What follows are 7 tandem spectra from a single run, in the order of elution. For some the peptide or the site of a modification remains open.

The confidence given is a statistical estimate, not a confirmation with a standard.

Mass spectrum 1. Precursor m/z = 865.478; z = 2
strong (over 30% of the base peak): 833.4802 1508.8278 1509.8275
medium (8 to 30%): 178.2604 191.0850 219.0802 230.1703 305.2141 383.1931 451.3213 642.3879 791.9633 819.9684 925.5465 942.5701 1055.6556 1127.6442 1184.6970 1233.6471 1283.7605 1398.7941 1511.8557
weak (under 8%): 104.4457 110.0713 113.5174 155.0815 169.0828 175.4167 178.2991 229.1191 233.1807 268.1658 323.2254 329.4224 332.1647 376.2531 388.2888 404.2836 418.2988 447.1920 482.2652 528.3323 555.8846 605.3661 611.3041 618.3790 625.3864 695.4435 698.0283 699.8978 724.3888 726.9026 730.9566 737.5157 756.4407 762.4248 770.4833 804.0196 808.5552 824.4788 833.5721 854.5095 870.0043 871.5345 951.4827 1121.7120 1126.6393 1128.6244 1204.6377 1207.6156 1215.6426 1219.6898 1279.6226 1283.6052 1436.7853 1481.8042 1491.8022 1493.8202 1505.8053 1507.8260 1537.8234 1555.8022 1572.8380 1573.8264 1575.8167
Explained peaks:
451.3213: y1 +K(+304.21)
770.4833: y3 +YR
871.5345: y4 +T
942.5701: y5 +A
1055.6556: y6 +I
528.3323: y6^2
1184.6970: y7 +E
1283.7605: y8 +V
642.3879: y8^2
1398.7941: y9 +D
699.8978: y9^2
756.4407: y10^2 +L
791.9633: y11^2 +A
219.0802: b2 +M(+15.99)A
332.1647: b3 +L
447.1920: b4 +D
854.5095: y4-NH3
925.5465: y5-NH3
155.0815: b2-CH4SO
268.1658: b3-CH4SO
383.1931: b4-CH4SO
482.2652: b5-CH4SO
611.3041: b6-CH4SO
724.3888: b7-CH4SO
1215.6426: b11-CH4SO
191.0850: a2
833.4802: parent-CH4SO^2
305.2141: intact tag
Sequences that fit:
* M(+15.99)ALDVEIATYRK(+304.21) | 99%
Source protein: Desmin (Des, P31001)
Protein's organism: Mus musculus

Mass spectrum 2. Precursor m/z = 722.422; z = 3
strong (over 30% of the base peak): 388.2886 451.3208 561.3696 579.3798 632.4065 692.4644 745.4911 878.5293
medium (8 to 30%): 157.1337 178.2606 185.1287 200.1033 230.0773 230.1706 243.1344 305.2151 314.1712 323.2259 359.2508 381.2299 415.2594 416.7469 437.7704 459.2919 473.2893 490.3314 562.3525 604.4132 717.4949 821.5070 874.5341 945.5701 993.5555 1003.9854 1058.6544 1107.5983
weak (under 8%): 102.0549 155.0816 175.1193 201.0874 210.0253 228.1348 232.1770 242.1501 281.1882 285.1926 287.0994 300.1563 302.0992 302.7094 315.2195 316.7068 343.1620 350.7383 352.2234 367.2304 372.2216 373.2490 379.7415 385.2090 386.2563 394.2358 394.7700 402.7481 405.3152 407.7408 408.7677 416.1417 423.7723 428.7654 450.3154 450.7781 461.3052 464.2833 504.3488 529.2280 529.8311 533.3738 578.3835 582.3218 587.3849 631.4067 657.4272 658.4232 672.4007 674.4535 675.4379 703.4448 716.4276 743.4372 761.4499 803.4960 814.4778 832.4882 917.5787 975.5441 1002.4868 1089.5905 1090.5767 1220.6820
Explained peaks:
451.3208: y1 +K(+304.21)
579.3798: y2 +Q
692.4644: y3 +L
821.5070: y4 +E
878.5293: y5 +G
993.5555: y6 +D
1107.5983: y7 +N
1220.6820: y8 +L
490.3314: b2 +K(+304.21)G
561.3696: b3 +A
281.1882: b3^2
632.4065: b4 +A
316.7068: b4^2
745.4911: b5 +I
373.2490: b5^2
874.5341: b6 +E
437.7704: b6^2
945.5701: b7 +A
473.2893: b7^2
1058.6544: b8 +L
529.8311: b8^2
562.3525: y2-NH3
674.4535: y3-H2O
675.4379: y3-NH3
803.4960: y4-H2O
402.7481: y4-NH3^2
975.5441: y6-H2O
1089.5905: y7-H2O
1090.5767: y7-NH3
428.7654: b6-H2O^2
464.2833: b7-H2O^2
405.3152: a1
533.3738: a3
604.4132: a4
717.4949: a5
917.5787: a7
157.1337: internal AI-CO
185.1287: internal AI
200.1033: internal GAA
201.0874: internal EA
228.1348: internal LN
230.0773: internal ND
242.1501: internal LQ
243.1344: internal IE
287.0994: internal NDG
300.1563: internal GEL
302.0992: internal DGE
314.1712: internal AIE
343.1620: internal LND
385.2090: internal AAIE
416.1417: internal NDGE
102.0549: E immonium
305.2151: intact tag
Sequences that fit:
* K(+304.21)GAAIEALNDGELQK(+304.21) | 95%
* (+304.21)-KGAAIEALNDGELQK(+304.21) | 5%
Source protein: Hsc70-interacting protein (St13, Q99L47)
Protein's organism: Mus musculus

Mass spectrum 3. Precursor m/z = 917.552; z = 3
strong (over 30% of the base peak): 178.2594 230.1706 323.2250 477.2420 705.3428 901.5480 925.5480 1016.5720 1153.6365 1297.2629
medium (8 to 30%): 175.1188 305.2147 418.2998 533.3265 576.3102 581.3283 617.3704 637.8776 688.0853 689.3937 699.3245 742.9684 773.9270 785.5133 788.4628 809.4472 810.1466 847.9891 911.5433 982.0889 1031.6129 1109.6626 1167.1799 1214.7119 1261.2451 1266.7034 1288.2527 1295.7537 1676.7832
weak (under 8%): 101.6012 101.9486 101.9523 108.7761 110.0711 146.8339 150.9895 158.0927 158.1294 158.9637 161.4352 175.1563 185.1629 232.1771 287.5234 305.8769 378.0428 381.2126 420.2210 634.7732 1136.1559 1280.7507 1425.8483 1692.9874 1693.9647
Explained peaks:
175.1188: y1 +R
420.2210: y4 +GST
477.2420: y5 +G
576.3102: y6 +V
689.3937: y7 +L
788.4628: y8 +V
901.5480: y9 +I
1016.5720: y10 +D
1153.6365: y11 +H
1266.7034: y12 +I
925.5480: b8^2
982.0889: b9^2 +I
1031.6129: b10^2 +V
158.0927: y1-NH3
911.5433: parent-H2O^3
110.0711: H immonium
305.2147: intact tag
Sequences that fit:
* (+304.21)-M(+15.99)D(-18.01)K(+304.21)AK(+304.21)IHDIVLVGGSTR | 90%

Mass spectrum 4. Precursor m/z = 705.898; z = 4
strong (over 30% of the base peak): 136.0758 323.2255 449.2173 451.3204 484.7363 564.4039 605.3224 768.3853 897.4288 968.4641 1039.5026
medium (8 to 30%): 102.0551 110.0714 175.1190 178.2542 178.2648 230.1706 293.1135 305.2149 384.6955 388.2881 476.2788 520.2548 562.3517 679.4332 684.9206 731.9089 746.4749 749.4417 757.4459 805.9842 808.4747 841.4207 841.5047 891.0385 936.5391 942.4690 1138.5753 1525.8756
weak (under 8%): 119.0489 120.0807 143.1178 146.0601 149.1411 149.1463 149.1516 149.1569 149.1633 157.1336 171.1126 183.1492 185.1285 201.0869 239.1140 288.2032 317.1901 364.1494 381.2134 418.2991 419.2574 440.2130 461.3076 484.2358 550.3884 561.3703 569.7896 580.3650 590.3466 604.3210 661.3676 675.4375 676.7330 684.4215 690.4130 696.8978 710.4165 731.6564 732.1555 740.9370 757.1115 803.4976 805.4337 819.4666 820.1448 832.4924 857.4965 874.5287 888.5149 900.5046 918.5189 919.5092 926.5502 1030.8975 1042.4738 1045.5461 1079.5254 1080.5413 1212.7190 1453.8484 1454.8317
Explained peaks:
451.3204: y1 +K(+304.21)
564.4039: y2 +L
679.4332: y3 +D
808.4747: y4 +E
936.5391: y5 +Q
684.9206: y6^2 +K(+304.21)
749.4417: y7^2 +E
805.9842: y8^2 +L
841.5047: y9^2 +A
891.0385: y10^2 +V
926.5502: y11^2 +A
419.2574: b1 +(+304.21)-N
476.2788: b2 +G
605.3224: b3 +E
768.3853: b4 +Y
897.4288: b5 +E
968.4641: b6 +A
1039.5026: b7 +A
1138.5753: b8 +V
918.5189: y5-H2O
919.5092: y5-NH3
832.4924: y9-H2O^2
143.1178: internal AV-CO
157.1336: internal AL-CO
171.1126: internal AV
185.1285: internal AL
201.0869: internal EA
293.1135: internal EY
364.1494: internal YEA
561.3703: internal K(+304.21)Q
562.3517: internal EK(+304.21)
675.4375: internal LEK(+304.21)
690.4130: internal EK(+304.21)Q
746.4749: internal ALEK(+304.21)
803.4976: internal LEK(+304.21)Q
805.4337: internal K(+304.21)QED
102.0551: E immonium
136.0758: Y immonium
305.2149: intact tag
Sequences that fit:
* (+304.21)-NGEYEAAVALEK(+304.21)QEDLK(+304.21) via the M+1 peak | 99%
Source protein: Ankyrin repeat domain-containing protein 1 (Ankrd1, Q9CR42)
Protein's organism: Mus musculus

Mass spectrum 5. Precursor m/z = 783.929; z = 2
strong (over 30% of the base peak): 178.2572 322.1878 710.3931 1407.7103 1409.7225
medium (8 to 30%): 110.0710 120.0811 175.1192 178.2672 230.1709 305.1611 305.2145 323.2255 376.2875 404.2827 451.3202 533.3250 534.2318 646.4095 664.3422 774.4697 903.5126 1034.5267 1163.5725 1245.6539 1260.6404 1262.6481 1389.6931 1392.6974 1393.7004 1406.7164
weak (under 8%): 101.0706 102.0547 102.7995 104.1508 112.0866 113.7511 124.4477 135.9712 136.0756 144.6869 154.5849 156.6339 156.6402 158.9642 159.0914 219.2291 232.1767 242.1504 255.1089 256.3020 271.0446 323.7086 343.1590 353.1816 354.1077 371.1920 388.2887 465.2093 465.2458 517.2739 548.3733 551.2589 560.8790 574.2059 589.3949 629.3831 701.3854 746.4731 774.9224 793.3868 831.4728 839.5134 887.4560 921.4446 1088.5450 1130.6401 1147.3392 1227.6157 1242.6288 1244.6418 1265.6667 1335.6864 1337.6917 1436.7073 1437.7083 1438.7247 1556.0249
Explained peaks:
322.1878: y2 +RF
551.2589: y4 +ND
664.3422: y5 +L
793.3868: y6 +E
921.4446: y7 +Q
1034.5267: y8 +L
1163.5725: y9 +E
404.2827: b1 +(+304.21)-V
533.3250: b2 +E
646.4095: b3 +L
774.4697: b4 +Q
903.5126: b5 +E
1130.6401: b7 +LN
701.3854: b9^2 +DR
305.1611: y2-NH3
534.2318: y4-NH3
376.2875: a1
746.4731: a4
774.9224: parent-H2O^2
343.1590: internal LND
353.1816: internal ELQ-H2O
371.1920: internal ELQ
101.0706: Q immonium
102.0547: E immonium
112.0866: R-NH3 immonium
120.0811: F immonium
305.2145: intact tag
Sequences that fit:
* (+304.21)-VELQELNDRF | 99%

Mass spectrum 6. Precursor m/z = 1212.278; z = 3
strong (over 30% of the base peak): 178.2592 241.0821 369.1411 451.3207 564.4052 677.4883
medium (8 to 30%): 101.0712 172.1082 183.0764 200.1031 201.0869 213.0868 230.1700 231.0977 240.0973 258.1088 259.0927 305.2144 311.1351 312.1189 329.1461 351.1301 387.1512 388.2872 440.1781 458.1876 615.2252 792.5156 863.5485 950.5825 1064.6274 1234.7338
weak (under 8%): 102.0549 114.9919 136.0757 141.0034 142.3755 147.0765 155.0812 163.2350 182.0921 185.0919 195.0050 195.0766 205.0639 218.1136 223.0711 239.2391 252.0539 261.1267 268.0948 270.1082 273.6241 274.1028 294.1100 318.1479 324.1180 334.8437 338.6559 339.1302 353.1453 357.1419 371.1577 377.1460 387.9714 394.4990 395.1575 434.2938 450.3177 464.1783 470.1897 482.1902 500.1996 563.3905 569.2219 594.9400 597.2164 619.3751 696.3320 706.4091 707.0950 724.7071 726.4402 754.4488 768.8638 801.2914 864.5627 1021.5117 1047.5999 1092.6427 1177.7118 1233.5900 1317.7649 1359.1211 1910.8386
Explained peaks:
451.3207: y1 +K(+304.21)
564.4052: y2 +L
677.4883: y3 +L
792.5156: y4 +D
863.5485: y5 +A
950.5825: y6 +S
1064.6274: y7 +N
1177.7118: y8 +L
1234.7338: y9 +G
259.0927: b2 +EE
387.1512: b3 +Q
458.1876: b4 +A
434.2938: y1-NH3
1047.5999: y7-NH3
1317.7649: y10-CH4SO
241.0821: b2-H2O
369.1411: b3-H2O
440.1781: b4-H2O
569.2219: b5-H2O
102.0549: a1
231.0977: a2
172.1082: internal QA-CO
183.0764: internal AE-H2O
185.0919: internal PD-CO
200.1031: internal QA
201.0869: internal AE
205.0639: internal M(+15.99)G
213.0868: internal PD
240.0973: internal EQ-H2O
258.1088: internal EQ
261.1267: internal LM(+15.99)
270.1082: internal PDG
274.1028: internal DGT
311.1351: internal EQA-H2O
318.1479: internal LM(+15.99)G
329.1461: internal EQA
371.1577: internal PDGT
500.1996: internal PDGTE
615.2252: internal PDGTED
619.3751: internal ADK(+304.21)
706.4091: internal ADK(+304.21)S
101.0712: Q immonium
136.0757: Y immonium
305.2144: intact tag
Sequences that fit:
* EEQAEPDGTEDADK(+304.21)SAYLM(+15.99)GLNSADLLK(+304.21) | 80%
* EEQAEP(+15.99)DGTEDADK(+304.21)SAYLMGLNSADLLK(+304.21) | 10%
Source protein: Myosin-6 (Myh6, Q02566)
Protein's organism: Mus musculus

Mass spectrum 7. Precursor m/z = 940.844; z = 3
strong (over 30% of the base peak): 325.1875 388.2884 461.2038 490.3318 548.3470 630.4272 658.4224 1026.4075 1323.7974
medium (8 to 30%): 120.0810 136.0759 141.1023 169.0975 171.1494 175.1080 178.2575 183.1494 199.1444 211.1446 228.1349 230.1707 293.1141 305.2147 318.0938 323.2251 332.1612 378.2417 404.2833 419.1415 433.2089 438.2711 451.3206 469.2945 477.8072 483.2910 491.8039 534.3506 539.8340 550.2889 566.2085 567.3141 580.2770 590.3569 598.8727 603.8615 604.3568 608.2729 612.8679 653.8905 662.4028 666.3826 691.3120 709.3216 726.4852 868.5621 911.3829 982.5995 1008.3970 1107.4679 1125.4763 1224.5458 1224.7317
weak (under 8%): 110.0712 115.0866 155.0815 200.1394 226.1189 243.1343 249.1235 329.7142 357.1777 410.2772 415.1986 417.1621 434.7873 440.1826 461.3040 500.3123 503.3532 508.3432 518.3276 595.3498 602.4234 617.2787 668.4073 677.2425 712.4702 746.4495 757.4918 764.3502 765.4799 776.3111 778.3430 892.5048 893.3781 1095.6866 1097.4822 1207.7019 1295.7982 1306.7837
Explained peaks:
175.1080: y2 +VG
490.3318: b2 +(+304.21)-KG
658.4224: b4 +PA
329.7142: b4^2
378.2417: b5^2 +P
868.5621: b6 +L
434.7873: b6^2
982.5995: b7 +N
491.8039: b7^2
1095.6866: b8 +L
548.3470: b8^2
1224.7317: b9 +E
612.8679: b9^2
1323.7974: b10 +V
662.4028: b10^2
746.4495: b12^2 +PA
892.5048: b14^2 +YE
483.2910: b7-NH3^2
539.8340: b8-NH3^2
1207.7019: b9-NH3
603.8615: b9-H2O^2
604.3568: b9-NH3^2
1306.7837: b10-NH3
653.8905: b10-NH3^2
630.4272: a4
1295.7982: a10
226.1189: internal GPA
318.0938: internal SDD
325.1875: internal PLN
332.1612: internal PAY
357.1777: internal NLE
417.1621: internal SDDV
419.1415: internal TSDD
438.2711: internal PLNL
440.1826: internal YEF
461.2038: internal PAYE
567.3141: internal PLNLE
608.2729: internal PAYEF
666.3826: internal PLNLEV
709.3216: internal PAYEFT
120.0810: F immonium
136.0759: Y immonium
305.2147: intact tag
Sequences that fit:
* (+304.21)-KGPAPLNLEVPAYEFTSDDVVVVG | 50%
* K(+304.21)GPAPLNLEVPAYEFTSDDVVVVG | 40%
Source protein: Cytochrome b-c1 complex subunit Rieske, mitochondrial (Uqcrfs1, Q9CR68)
Protein's organism: Mus musculus

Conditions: Origin (species): Mus musculus. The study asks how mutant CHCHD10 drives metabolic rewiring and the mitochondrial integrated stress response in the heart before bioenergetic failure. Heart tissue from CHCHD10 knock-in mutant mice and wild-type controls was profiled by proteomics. Heart tissue was minced, homogenized and lysed in 9 M urea, 50 mM Tris pH 8 with phosphatase and protease inhibitors. LC-MS/MS was run on an Orbitrap Fusion Lumos. Protease: trypsin. The spectra come from Orbitrap Fusion Lumos, and fragmentation was by HCD.